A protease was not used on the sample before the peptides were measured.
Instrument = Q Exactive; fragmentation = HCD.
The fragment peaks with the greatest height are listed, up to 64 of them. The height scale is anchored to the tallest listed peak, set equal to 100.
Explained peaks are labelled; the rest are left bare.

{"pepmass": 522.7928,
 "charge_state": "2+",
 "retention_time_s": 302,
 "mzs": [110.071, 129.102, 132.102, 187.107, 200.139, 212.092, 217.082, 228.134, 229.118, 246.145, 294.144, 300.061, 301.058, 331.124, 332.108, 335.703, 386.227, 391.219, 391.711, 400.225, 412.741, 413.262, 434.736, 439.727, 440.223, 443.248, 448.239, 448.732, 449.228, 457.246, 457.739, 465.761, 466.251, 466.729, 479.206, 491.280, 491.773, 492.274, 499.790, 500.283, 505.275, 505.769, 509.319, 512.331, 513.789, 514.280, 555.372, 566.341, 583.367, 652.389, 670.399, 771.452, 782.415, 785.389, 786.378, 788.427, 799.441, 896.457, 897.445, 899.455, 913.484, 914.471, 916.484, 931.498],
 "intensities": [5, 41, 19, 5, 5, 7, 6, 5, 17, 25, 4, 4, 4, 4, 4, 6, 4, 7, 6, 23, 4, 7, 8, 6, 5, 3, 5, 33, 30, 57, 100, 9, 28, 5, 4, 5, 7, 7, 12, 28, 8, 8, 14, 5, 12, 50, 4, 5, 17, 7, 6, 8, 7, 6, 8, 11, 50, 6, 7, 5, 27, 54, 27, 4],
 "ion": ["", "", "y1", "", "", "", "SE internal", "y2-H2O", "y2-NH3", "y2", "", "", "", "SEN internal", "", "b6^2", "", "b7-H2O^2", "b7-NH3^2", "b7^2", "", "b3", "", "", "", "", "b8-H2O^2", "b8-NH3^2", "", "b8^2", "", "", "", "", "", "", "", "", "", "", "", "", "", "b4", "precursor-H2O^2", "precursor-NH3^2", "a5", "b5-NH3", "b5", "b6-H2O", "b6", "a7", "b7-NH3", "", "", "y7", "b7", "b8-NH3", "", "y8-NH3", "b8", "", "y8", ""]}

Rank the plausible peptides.
KQRVASENL, 0.99

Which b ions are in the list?
b3, b4, b5, b6, b7 and b8.

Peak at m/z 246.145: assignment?
m/z 246.145 represents y2, namely the last 2 residues (NL), charge 1+.